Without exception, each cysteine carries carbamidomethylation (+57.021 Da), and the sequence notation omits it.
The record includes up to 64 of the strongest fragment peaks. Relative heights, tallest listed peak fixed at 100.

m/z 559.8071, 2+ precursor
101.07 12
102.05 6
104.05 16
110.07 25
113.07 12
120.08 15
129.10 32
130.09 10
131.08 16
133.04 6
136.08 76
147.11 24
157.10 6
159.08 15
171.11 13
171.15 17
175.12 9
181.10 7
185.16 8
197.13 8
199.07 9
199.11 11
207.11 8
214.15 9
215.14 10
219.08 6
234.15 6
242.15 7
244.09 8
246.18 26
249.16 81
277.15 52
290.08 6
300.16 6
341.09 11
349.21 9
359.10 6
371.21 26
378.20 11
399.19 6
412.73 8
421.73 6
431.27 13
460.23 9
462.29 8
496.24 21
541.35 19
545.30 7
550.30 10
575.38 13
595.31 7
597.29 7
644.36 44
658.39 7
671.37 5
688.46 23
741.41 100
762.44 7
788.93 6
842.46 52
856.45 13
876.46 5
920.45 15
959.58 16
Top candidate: YLTPPSVDVK [0.99]
PTMs: none | Molecular formula: C52H83N11O16 | Calculated monoisotopic mass: 1117.6019 Da | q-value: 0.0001 | Neutral mass: 1117.600 Da
Peak assignments: y1-18 129.10, y1-17 130.09, imm(Y) 136.08, y1 147.11, internal TP-28 171.11, internal TP-18 181.10, internal LT-18 197.13, internal TP 199.11, internal LT 215.14, y2 246.18, a2 249.16, b2 277.15, y7^2 371.21, b3 378.20, internal PSVD 399.19, y8-18^2 412.73, y8^2 421.73, internal PPSVD 496.24, internal PPSVDV 595.31, y6 644.36, y7 741.41, y8 842.46

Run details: The proteins were cleaved with trypsin. Spectra were recorded on Orbitrap Exploris 480 using HCD fragmentation.